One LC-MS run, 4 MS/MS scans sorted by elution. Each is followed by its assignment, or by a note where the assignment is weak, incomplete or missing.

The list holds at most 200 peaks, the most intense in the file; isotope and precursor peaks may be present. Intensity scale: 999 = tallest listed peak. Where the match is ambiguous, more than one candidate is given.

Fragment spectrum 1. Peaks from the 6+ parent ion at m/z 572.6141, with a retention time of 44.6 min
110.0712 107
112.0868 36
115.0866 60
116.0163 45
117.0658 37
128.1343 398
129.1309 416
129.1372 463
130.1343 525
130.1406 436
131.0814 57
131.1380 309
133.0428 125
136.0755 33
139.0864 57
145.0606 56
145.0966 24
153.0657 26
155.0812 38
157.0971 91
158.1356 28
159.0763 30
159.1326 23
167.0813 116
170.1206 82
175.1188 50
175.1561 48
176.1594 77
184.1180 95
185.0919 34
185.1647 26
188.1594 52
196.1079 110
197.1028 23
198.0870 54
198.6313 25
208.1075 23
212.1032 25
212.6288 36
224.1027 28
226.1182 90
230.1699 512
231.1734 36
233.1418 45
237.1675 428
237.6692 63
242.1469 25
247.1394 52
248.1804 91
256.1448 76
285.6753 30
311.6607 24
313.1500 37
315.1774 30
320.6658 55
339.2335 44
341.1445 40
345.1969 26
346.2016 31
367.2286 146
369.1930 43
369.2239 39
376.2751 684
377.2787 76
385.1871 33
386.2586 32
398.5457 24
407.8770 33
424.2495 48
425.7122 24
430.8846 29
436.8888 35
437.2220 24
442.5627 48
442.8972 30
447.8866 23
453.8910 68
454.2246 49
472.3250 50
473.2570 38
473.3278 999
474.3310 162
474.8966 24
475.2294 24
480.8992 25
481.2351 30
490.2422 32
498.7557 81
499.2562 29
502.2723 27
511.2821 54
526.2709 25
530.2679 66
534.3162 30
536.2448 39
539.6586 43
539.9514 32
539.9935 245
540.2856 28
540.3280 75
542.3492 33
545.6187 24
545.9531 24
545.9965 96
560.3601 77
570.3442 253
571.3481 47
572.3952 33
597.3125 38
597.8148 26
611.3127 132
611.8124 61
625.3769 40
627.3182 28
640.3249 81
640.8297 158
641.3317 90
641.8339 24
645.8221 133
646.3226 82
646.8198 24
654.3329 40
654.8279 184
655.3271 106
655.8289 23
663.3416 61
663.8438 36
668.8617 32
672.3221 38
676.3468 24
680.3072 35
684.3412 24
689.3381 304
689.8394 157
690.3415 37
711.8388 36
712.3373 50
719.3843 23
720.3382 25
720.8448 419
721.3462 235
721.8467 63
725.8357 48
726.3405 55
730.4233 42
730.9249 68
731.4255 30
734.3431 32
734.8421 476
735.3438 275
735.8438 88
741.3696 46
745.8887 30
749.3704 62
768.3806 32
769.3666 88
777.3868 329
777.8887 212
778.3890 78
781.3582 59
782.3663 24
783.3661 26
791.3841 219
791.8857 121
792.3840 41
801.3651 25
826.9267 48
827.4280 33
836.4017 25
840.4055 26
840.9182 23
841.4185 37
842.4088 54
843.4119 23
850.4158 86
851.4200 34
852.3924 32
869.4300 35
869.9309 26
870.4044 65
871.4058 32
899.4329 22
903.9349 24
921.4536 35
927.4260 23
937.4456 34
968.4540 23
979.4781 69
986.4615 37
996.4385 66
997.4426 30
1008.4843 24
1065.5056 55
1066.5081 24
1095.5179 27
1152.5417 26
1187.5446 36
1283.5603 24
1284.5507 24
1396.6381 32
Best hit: (tmt)-HGSEEARPQSC(cam)LVGSATGRPGGEGS(ph)PSPK(tmt)
Confidence in the match: likely, 75%
Runners-up: (tmt)-HGSEEARPQSC(cam)LVGS(ph)ATGRPGGEGSPSPK(tmt) - unlikely, 10%; (tmt)-HGSEEARPQSC(cam)LVGSATGRPGGEGSPS(ph)PK(tmt) - unlikely, 5%; (tmt)-HGSEEARPQSC(cam)LVGSAT(ph)GRPGGEGSPSPK(tmt) - unlikely, 5%
The fragments leave the site open.
Protein match: Serine/threonine-protein kinase PAK 6 (PAK6, Q9NQU5)
Measured neutral mass: 3429.641 Da
Assigned peaks, assuming the first: 376.28 (y(1)) | 473.33 (y(2)) | 237.17 (y(2)++) | 560.36 (y(3)) | 689.34 (y(11)++) | 768.38 (y(13)++) | 367.23 (b(1)) | 184.12 (b(1)++) | 424.25 (b(2)) | 212.63 (b(2)++) | 511.28 (b(3)) | 256.14 (b(3)++) | 640.32 (b(4)) | 320.67 (b(4)++) | 769.37 (b(5)) | 385.19 (b(5)++) | 840.41 (b(6)) | 498.76 (b(7)++) | 611.31 (b(9)++) | 407.88 (b(9)+++) | 654.83 (b(10)++) | 436.89 (b(10)+++) | 734.84 (b(11)++) | 791.38 (b(12)++) | 840.92 (b(13)++) | 869.43 (b(14)++) | 542.35 (y(3)-H2O) | 668.86 (y(12)-H3PO4++) | 719.38 (y(13)-H3PO4++) | 826.93 (y(16)-H3PO4++) | 247.14 (b(3)-H2O++) | 311.66 (b(4)-H2O++) | 979.48 (b(7)-NH3) | 490.24 (b(7)-NH3++) | 645.82 (b(10)-H2O++) | 725.84 (b(11)-H2O++) | 903.93 (b(15)-H2O++) | 339.23 (a(1)) | 741.37 (a(5)) | 117.07 (GS-CO internal) | 131.08 (SA-CO internal) | 145.06 (GS internal) | 155.08 (PG internal) | 157.10 (VG internal) | 159.08 (SA internal) | 167.08 (PS-H2O internal) | 185.09 (PS internal) | 212.10 (PGG internal) | 226.12 (PQ internal) | 313.15 (PQS internal) | 315.18 (TGR internal) | 341.14 (PGGE internal) | 110.07 (Imm-H) | 112.09 (Imm-R-NH3) | 133.04 (Imm-C(cam)) | 230.17 (intact tag) | 128.13 (reporter ion) | 129.13 (reporter ion) | 129.14 (reporter ion) | 130.13 (reporter ion) | 130.14 (reporter ion) | 131.14 (reporter ion) | 231.17 (intact tag 13C) | 237.67 (y(2)++ 13C) | 377.28 (y(1) 13C) | 437.22 (b(10)+++ 13C) | 474.33 (y(2) 13C) | 499.26 (b(7)++ 13C) | 611.81 (b(9)++ 13C) | 646.32 (b(10)-H2O++ 13C) | 646.82 (b(10)-H2O++ 13C2) | 655.33 (b(10)++ 13C) | 655.83 (b(10)++ 13C2) | 689.84 (y(11)++ 13C) | 690.34 (y(11)++ 13C2) | 726.34 (b(11)-H2O++ 13C) | 735.34 (b(11)++ 13C) | 735.84 (b(11)++ 13C2) | 791.89 (b(12)++ 13C) | 792.38 (b(12)++ 13C2) | 827.43 (y(16)-H3PO4++ 13C) | 841.42 (b(13)++ 13C) | 869.93 (b(14)++ 13C)

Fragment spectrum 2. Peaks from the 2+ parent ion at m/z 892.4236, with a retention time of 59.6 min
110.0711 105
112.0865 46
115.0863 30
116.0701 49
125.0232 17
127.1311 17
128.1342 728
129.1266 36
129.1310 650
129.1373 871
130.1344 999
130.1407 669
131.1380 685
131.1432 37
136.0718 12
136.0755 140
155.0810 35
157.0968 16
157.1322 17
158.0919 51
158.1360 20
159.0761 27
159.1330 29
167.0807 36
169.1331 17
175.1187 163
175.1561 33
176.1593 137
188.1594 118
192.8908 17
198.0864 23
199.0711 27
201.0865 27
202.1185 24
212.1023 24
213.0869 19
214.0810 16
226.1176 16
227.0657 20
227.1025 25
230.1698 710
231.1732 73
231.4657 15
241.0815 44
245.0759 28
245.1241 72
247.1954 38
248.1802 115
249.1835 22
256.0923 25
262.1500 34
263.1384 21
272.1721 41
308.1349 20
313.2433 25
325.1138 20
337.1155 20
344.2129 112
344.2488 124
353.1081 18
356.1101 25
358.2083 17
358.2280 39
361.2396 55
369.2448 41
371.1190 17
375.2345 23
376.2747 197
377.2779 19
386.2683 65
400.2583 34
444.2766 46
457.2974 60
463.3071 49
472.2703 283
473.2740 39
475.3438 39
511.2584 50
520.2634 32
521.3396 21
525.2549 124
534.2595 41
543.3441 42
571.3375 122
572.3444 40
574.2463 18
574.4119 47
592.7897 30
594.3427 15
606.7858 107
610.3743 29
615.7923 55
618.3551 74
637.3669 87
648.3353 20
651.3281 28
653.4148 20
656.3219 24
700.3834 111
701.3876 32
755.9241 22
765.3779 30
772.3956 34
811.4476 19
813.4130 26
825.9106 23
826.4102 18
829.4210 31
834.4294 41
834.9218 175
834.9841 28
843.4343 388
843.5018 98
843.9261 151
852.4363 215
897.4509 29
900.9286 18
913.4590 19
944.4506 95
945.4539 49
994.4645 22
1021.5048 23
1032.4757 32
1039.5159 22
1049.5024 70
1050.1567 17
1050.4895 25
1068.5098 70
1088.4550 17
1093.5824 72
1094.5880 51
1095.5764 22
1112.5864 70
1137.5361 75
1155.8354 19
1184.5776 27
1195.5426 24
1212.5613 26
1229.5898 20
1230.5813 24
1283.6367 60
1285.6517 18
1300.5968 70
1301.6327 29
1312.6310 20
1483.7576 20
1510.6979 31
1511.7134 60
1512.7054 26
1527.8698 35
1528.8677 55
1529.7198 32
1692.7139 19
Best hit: (tmt)-RYS(ph)GNMEYVISR
Confidence in the match: confident, 99%
Molecular formula: C71[13C]4H120N20[15N]O25PS
Precursor mass error: -0.0 ppm
Protein match: Serine/threonine-protein kinase LATS1 (LATS1, O95835)
Measured neutral mass: 1782.833 Da
Assigned peaks: 175.12 (y(1)) | 262.15 (y(2)) | 375.23 (y(3)) | 637.37 (y(5)) | 897.45 (y(7)) | 1068.51 (y(9)) | 386.27 (b(1)) | 574.25 (b(7)++) | 158.09 (y(1)-NH3) | 245.12 (y(2)-NH3) | 358.21 (y(3)-NH3) | 994.46 (y(8)-NH3) | 1050.49 (y(9)-H2O) | 1137.54 (y(10)-H3PO4) | 1300.60 (y(11)-H3PO4) | 618.36 (b(3)-H3PO4) | 1049.50 (b(7)-H3PO4) | 525.25 (b(7)-H3PO4++) | 1212.56 (b(8)-H3PO4) | 606.79 (b(8)-H3PO4++) | 656.32 (b(9)-H3PO4++) | 521.34 (a(2)) | 843.43 (precursor-H3PO4++) | 112.09 (Imm-R-NH3) | 136.08 (Imm-Y) | 230.17 (intact tag) | 127.13 (reporter ion) | 128.13 (reporter ion) | 129.13 (reporter ion) | 129.13 (reporter ion) | 129.14 (reporter ion) | 130.13 (reporter ion) | 130.14 (reporter ion) | 131.14 (reporter ion) | 131.14 (reporter ion) | 231.17 (intact tag 13C)

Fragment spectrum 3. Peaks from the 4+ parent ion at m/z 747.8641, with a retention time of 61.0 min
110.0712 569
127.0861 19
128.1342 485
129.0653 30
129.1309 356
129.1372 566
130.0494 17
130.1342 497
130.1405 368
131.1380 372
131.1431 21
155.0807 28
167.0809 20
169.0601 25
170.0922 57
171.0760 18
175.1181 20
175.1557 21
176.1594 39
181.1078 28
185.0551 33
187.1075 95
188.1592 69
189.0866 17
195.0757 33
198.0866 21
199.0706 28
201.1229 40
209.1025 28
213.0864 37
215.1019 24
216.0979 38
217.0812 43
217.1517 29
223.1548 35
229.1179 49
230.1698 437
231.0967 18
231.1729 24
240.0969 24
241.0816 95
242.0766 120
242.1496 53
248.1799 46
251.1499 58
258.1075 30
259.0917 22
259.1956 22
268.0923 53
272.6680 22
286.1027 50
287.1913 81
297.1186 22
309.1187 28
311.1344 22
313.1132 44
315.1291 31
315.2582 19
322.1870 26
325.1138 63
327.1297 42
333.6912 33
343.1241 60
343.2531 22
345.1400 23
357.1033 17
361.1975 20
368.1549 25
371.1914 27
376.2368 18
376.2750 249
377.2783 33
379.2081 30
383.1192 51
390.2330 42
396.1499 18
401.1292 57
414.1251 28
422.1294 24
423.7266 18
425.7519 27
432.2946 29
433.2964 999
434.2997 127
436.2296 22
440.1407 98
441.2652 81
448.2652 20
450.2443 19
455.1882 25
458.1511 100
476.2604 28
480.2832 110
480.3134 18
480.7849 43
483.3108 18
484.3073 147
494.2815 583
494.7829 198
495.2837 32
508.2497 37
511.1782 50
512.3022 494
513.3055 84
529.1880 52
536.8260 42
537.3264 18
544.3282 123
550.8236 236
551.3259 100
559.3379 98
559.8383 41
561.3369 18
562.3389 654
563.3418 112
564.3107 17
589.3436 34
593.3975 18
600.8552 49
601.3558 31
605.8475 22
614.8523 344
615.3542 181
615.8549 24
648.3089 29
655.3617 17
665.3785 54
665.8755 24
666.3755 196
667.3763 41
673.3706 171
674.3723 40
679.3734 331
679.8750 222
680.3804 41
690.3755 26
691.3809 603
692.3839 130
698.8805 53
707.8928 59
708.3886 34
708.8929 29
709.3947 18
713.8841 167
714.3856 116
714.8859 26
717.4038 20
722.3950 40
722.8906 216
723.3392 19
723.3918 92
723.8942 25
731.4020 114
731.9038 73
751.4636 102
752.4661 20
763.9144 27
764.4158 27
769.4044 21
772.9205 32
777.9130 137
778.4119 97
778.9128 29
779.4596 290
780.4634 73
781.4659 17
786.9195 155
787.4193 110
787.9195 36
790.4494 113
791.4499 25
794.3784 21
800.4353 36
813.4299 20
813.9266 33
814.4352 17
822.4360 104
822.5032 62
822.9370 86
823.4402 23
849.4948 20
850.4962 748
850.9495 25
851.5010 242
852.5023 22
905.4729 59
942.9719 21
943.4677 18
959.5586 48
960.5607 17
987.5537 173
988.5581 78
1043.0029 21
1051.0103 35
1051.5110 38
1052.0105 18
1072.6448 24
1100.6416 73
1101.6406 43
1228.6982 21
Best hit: (tmt)-GPGAPGLAHLQESQAGS(ph)DTDVEEGK(tmt)
Confidence in the match: possible, 60%
Runners-up: (tmt)-GPGAPGLAHLQESQAGSDT(ph)DVEEGK(tmt) - unlikely, 35%
The fragments leave the site open.
Protein match: Mediator of DNA damage checkpoint protein 1 (MDC1, Q14676)
Measured neutral mass: 2987.427 Da
Assigned peaks, assuming the first: 376.28 (y(1)) | 433.30 (y(2)) | 217.15 (y(2)++) | 562.34 (y(3)) | 691.38 (y(4)) | 790.45 (y(5)) | 905.47 (y(6)) | 287.19 (b(1)) | 441.27 (b(3)) | 512.30 (b(4)) | 666.38 (b(6)) | 779.46 (b(7)) | 850.50 (b(8)) | 987.55 (b(9)) | 494.28 (b(9)++) | 1100.64 (b(10)) | 550.82 (b(10)++) | 1228.70 (b(11)) | 614.85 (b(11)++) | 679.37 (b(12)++) | 722.89 (b(13)++) | 786.92 (b(14)++) | 822.44 (b(15)++) | 850.95 (b(16)++) | 544.33 (y(3)-H2O) | 272.67 (y(3)-H2O++) | 673.37 (y(4)-H2O) | 605.85 (b(11)-H2O++) | 713.88 (b(13)-H2O++) | 777.91 (b(14)-H2O++) | 813.43 (b(15)-H2O++) | 813.93 (b(15)-NH3++) | 942.97 (b(18)-H3PO4++) | 1051.01 (b(20)-H3PO4++) | 259.20 (a(1)) | 484.31 (a(4)) | 751.46 (a(7)) | 822.50 (a(8)) | 959.56 (a(9)) | 1072.64 (a(10)) | 127.09 (PG-CO internal) | 129.07 (GA internal) | 155.08 (PG internal) | 181.11 (AH-CO internal) | 187.11 (DV-CO internal) | 189.09 (ES-CO internal) | 198.09 (SQ-H2O internal) | 199.07 (ES-H2O internal) | 201.12 (VE-CO internal) | 209.10 (AH internal) | 215.10 (DV internal) | 216.10 (SQ internal) | 217.08 (ES internal) | 223.15 (HL-CO internal) | 229.12 (VE internal) | 231.10 (EE-CO internal) | 240.10 (QE-H2O internal) | 241.08 (EE-H2O internal) | 242.15 (LQ internal) | 251.15 (HL internal) | 258.11 (QE internal) | 259.09 (EE internal) | 322.19 (LAH internal) | 327.13 (QES-H2O internal) | 345.14 (QES internal) | 371.19 (LQE internal) | 379.21 (HLQ internal) | 450.24 (AHLQ internal) | 476.26 (PGLAH internal) | 508.25 (HLQE internal) | 589.34 (PGLAHL internal) | 110.07 (Imm-H) | 230.17 (intact tag) | 128.13 (reporter ion) | 129.13 (reporter ion) | 129.14 (reporter ion) | 130.13 (reporter ion) | 130.14 (reporter ion) | 131.14 (reporter ion) | 131.14 (reporter ion) | 231.17 (intact tag 13C) | 377.28 (y(1) 13C) | 434.30 (y(2) 13C) | 494.78 (b(9)++ 13C) | 495.28 (b(9)++ 13C2) | 513.31 (b(4) 13C) | 551.33 (b(10)++ 13C) | 563.34 (y(3) 13C) | 615.35 (b(11)++ 13C) | 615.85 (b(11)++ 13C2) | 667.38 (b(6) 13C) | 674.37 (y(4)-H2O 13C) | 679.88 (b(12)++ 13C) | 680.38 (b(12)++ 13C2) | 692.38 (y(4) 13C) | 714.39 (b(13)-H2O++ 13C) | 714.89 (b(13)-H2O++ 13C2) | 723.39 (b(13)++ 13C) | 723.89 (b(13)++ 13C2) | 752.47 (a(7) 13C) | 778.41 (b(14)-H2O++ 13C) | 778.91 (b(14)-H2O++ 13C2) | 780.46 (b(7) 13C) | 781.47 (b(7) 13C2) | 787.42 (b(14)++ 13C) | 787.92 (b(14)++ 13C2) | 791.45 (y(5) 13C) | 814.44 (b(15)-NH3++ 13C) | 822.94 (b(15)++ 13C) | 823.44 (b(15)++ 13C2) | 851.50 (b(8) 13C) | 852.50 (b(8) 13C2) | 943.47 (b(18)-H3PO4++ 13C) | 960.56 (a(9) 13C) | 988.56 (b(9) 13C) | 1051.51 (b(20)-H3PO4++ 13C) | 1052.01 (b(20)-H3PO4++ 13C2) | 1101.64 (b(10) 13C)

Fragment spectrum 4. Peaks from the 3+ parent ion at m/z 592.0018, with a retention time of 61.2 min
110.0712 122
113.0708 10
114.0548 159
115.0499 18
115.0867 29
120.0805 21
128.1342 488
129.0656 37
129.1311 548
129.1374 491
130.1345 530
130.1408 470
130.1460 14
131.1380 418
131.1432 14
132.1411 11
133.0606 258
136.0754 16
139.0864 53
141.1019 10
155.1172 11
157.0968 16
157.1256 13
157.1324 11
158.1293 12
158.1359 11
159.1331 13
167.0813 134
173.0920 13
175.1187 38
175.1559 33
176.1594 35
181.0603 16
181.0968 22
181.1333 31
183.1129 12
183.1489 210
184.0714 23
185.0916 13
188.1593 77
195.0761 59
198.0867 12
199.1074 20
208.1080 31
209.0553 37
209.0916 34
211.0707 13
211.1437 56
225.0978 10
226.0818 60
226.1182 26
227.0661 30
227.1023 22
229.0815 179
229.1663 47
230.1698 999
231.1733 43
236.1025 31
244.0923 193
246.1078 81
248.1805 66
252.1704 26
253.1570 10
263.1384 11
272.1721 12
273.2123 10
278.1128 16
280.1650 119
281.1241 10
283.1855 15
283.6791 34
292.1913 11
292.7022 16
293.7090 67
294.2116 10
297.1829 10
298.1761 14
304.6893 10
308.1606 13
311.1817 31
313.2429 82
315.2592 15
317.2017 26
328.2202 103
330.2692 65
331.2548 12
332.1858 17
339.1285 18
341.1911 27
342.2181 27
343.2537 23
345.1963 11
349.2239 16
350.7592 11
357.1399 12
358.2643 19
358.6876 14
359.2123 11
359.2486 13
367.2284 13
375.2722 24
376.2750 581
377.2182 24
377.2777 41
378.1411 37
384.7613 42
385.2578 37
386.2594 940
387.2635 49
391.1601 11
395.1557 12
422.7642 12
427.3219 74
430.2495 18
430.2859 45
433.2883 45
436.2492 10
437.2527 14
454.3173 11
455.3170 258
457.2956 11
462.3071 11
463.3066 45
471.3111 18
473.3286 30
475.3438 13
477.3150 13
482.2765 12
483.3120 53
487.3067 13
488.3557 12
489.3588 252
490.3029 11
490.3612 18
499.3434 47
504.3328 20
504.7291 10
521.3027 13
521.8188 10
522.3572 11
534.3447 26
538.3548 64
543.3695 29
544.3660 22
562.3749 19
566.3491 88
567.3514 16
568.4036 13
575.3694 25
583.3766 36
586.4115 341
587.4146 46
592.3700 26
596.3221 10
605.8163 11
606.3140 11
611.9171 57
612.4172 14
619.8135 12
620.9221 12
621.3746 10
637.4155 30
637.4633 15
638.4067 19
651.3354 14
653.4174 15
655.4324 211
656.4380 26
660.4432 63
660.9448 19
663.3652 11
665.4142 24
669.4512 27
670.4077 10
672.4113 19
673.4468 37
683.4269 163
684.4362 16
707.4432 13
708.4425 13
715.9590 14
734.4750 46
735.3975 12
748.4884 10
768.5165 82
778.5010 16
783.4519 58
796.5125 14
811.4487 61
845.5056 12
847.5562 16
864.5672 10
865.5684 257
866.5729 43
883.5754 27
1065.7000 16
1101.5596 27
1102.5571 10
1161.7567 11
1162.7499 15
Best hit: (ac)-ADQPK(tmt)PIS(ph)PLK(tmt)
Confidence in the match: confident, 99%
Molecular formula: C72[13C]8H135N16[15N]2O24P
Precursor mass error: -0.4 ppm
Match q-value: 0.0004
Protein match: Mitochondrial carnitine/acylcarnitine carrier protein (SLC25A20, O43772)
Measured neutral mass: 1772.984 Da
Assigned peaks: 376.28 (y(1)) | 489.36 (y(2)) | 586.41 (y(3)) | 293.71 (y(3)++) | 482.28 (y(6)++) | 114.05 (b(1)) | 229.08 (b(2)) | 357.14 (b(3)) | 811.45 (b(5)) | 358.26 (y(1)-H2O) | 359.25 (y(1)-NH3) | 568.40 (y(3)-H2O) | 655.43 (y(4)-H3PO4) | 735.40 (y(4)-H2O) | 328.22 (y(4)-H3PO4++) | 768.52 (y(5)-H3PO4) | 384.76 (y(5)-H3PO4++) | 865.57 (y(6)-H3PO4) | 433.29 (y(6)-H3PO4++) | 611.92 (y(7)-H3PO4++) | 660.44 (y(8)-H3PO4++) | 211.07 (b(2)-H2O) | 339.13 (b(3)-H2O) | 783.45 (a(5)) | 378.14 (PIS(ph) internal) | 583.38 (QPK(tmt) internal) | 230.17 (intact tag) | 128.13 (reporter ion) | 129.13 (reporter ion) | 129.14 (reporter ion) | 130.13 (reporter ion) | 130.14 (reporter ion) | 130.15 (reporter ion) | 131.14 (reporter ion) | 131.14 (reporter ion) | 132.14 (reporter ion 13C) | 231.17 (intact tag 13C) | 294.21 (y(3)++ 13C) | 377.28 (y(1) 13C) | 490.36 (y(2) 13C) | 587.41 (y(3) 13C) | 612.42 (y(7)-H3PO4++ 13C) | 656.44 (y(4)-H3PO4 13C) | 660.94 (y(8)-H3PO4++ 13C) | 866.57 (y(6)-H3PO4 13C)

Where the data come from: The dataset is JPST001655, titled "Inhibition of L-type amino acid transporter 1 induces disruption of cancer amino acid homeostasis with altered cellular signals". Species sampled: Homo sapiens. Conditions of this sample: material: biliary tract cancer cells; strain: KKU-213; time: 30 min; extract: Fe(III)-IMAC phosphopeptide enrichment. The digestion used trypsin. Instrument = Q Exactive.